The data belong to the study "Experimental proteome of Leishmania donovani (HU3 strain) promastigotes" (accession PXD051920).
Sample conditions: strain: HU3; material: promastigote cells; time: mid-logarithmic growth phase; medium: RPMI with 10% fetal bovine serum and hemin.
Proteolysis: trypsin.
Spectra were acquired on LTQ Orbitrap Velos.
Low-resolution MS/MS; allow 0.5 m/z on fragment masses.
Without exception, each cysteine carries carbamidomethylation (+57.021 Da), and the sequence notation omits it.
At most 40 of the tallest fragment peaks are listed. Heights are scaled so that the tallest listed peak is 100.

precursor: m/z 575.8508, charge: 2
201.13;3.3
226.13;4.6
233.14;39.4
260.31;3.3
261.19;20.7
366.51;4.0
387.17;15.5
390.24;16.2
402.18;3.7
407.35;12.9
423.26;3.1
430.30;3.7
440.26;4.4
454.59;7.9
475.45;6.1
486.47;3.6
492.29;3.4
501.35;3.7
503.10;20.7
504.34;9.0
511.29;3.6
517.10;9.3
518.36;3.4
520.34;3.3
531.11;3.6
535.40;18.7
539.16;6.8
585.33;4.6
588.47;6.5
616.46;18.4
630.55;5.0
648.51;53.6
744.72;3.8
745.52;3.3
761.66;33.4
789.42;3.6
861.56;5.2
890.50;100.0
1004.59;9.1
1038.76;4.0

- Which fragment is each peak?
  260.31	y2 +LK
407.35	y3 +F
535.40	y4 +Q
648.51	y5 +I
761.66	y6 +L
890.50	y7 +E
261.19	b2 +LF
390.24	b3 +E
616.46	b5 +LI
1004.59	b8 +QFL
518.36	y4-NH3
233.14	a2
588.47	a5

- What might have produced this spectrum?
  LFELIQFLK, probability 99%

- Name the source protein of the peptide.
  Kinesin motor domain family protein (CGC20_16865, A0A504XMM7), residues 54 to 62 (other genes whose proteins hold it: 3).

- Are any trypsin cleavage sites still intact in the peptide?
  No, none.